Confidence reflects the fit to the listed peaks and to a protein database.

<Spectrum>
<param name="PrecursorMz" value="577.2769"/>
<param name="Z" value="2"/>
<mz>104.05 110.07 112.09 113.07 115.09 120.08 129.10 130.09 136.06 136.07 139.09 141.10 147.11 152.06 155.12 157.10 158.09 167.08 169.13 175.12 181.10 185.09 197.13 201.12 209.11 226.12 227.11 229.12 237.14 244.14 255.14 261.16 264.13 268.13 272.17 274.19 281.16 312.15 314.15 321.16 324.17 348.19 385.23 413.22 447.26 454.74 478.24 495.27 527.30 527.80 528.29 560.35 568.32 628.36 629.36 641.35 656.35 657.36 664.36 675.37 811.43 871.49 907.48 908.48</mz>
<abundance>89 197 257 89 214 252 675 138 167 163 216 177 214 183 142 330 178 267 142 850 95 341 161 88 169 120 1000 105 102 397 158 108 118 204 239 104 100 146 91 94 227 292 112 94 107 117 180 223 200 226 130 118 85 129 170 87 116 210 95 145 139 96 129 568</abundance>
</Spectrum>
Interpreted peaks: {"y1": 147.11, "y2": 261.16, "y3": 348.19, "y4": 447.26, "y6": 675.37, "b2": 185.09, "y1-H2O": 129.10, "y1-NH3": 130.09, "y6-H2O": 657.36, "y8-H3PO4": 871.49, "b2-H2O": 167.08, "b3-H3PO4": 268.13, "a2": 157.10, "precursor-H3PO4²⁺": 528.29}
Match: SPT[Phospho]LDLVSNK
Estimated probability: 60%
Alternative assignments: S[Phospho]PTLDLVSNK (prob. 40%)
Measured neutral mass: 1152.539 Da

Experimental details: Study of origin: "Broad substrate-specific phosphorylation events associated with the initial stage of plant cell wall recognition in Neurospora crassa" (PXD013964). Sample organism: Neurospora crassa. Peptides were produced with trypsin as the protease. Acquisition instrument: Q Exactive.